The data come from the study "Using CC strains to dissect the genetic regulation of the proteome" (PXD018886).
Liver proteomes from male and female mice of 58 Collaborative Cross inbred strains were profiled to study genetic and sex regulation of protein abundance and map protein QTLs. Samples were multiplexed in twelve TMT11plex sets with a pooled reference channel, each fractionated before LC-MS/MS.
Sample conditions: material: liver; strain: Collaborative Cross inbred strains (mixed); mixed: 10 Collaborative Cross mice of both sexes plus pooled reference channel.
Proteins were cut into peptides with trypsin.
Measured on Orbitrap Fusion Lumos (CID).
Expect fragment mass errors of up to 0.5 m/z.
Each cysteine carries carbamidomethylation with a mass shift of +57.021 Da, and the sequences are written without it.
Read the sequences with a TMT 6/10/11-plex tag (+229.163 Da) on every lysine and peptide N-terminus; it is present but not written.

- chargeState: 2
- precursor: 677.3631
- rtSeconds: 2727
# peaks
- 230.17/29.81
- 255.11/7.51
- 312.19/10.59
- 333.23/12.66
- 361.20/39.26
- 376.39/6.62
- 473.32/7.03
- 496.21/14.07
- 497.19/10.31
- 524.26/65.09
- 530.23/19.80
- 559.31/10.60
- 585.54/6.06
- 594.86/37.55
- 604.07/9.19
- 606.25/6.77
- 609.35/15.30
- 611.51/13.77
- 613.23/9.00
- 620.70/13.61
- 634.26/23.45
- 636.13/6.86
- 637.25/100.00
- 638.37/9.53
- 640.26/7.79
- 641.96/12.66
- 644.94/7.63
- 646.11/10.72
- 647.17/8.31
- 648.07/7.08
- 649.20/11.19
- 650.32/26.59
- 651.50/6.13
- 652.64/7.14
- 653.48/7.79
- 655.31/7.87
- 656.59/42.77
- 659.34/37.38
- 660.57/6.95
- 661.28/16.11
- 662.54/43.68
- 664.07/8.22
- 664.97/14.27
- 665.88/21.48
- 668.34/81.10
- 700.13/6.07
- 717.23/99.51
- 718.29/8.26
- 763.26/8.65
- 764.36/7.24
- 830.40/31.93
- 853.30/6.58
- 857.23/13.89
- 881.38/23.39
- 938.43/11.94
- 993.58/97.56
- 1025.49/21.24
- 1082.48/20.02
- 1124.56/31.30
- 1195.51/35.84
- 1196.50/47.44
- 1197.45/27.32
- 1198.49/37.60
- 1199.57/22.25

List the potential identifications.
MYLPFGSGPR (0.99)

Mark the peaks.
637.25 = b3, 717.23 = y7, 993.58 = y9, 668.34 = parent-H2O++, 524.26 = b2, 361.20 = b1, 830.40 = y8, 881.38 = b5, 1025.49 = b7, 1082.48 = b8, 609.35 = a3, 496.21 = a2, 333.23 = a1, 938.43 = b6, 312.19 = y3-NH3, 638.37 = b3 M+1, 718.29 = y7 M+1, 255.11 = y2-NH3, 473.32 = y5